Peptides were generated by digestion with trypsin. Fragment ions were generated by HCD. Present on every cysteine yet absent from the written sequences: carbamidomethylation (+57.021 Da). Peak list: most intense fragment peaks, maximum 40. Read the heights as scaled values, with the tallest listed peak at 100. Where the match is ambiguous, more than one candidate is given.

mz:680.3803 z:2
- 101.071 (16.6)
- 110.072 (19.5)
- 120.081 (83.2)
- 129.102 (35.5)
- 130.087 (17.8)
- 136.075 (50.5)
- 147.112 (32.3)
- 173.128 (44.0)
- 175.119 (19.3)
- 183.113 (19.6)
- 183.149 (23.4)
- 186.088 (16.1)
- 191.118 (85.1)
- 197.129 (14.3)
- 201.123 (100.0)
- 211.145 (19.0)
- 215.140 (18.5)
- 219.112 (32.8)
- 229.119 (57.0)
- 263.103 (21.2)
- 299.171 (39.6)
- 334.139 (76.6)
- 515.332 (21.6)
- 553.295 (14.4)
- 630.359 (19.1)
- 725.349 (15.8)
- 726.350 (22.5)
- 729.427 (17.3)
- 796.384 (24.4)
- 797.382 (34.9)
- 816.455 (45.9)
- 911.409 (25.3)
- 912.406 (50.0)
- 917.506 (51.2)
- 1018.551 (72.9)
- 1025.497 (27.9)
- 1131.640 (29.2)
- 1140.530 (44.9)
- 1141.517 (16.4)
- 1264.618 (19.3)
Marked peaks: 175.119 is y1; 515.332 is y4; 630.359 is y5; 729.427 is y6; 816.455 is y7; 917.506 is y8; 1018.551 is y9; 1131.640 is y10; 229.119 is b2; 201.123 is a2; 101.071 is imm. Q
Hits:
1) EVITTSVDQVIR (prob. 99%)
Elemental formula: C58H102N16O21
Monoisotopic mass: 1358.7405 Da
Bonds covered: 8 of 11
Measured neutral mass: 1358.746 Da
Probable second peptide in the scan: AFDLDAGDYTAAK (2+, m/z 679.32): 147.112 is y1; 219.112 is b2; 334.139 is b3; 553.295 is y5; 725.349 is y7; 796.384 is y8; 911.409 is y9